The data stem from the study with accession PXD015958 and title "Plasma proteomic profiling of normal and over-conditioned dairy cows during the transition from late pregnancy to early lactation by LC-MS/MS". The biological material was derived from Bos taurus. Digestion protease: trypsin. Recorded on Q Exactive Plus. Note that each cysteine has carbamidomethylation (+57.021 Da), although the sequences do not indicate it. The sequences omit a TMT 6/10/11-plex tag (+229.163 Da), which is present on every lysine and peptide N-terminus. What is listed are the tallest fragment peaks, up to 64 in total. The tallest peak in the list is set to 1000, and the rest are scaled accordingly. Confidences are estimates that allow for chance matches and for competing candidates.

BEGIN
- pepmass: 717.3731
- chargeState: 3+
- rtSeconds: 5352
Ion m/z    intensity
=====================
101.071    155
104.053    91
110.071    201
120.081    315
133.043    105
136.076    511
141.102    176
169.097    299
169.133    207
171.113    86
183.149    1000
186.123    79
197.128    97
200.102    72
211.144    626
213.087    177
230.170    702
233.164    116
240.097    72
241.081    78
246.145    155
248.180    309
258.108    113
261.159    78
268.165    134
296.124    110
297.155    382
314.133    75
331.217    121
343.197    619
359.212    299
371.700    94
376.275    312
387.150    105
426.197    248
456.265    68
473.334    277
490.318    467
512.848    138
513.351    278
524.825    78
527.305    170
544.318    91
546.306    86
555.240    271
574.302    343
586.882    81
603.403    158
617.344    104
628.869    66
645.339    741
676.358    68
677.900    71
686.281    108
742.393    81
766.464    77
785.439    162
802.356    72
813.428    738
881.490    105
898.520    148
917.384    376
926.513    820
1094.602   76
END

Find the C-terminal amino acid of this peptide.
Glycine, i.e. G.

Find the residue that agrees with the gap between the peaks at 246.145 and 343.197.
Observed 97.052, residue mass 97.053, matched to proline (P).

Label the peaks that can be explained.
Q immonium: 101.071
M immonium: 104.053
cleaved tag: 230.170
y3: 246.145
int. PLG: 268.165
int. QAP: 297.155
a1: 331.217
y4: 343.197
b1: 359.212
int. QEE: 387.150
int. PAQE: 426.197
a3: 546.306
int. PAQEE: 555.240
b3: 574.302
a4: 617.344
b4: 645.339
int. PAQEEM: 686.281
b5: 742.393
a6: 785.439
b6: 813.428
a7: 898.520
b7: 926.513
b9: 1094.602

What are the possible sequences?
ESQAPALPAQEEMPVPLGG
Assignment confidence: secure
Likely also present: EPACDDPDTEQAALAAVDYINK/4 at m/z 716.86, with y1 376.275, b2 456.265, y2 490.318, b3 527.305, y3 603.403, y4 766.464, b5 802.356, y5 881.490, b6 917.384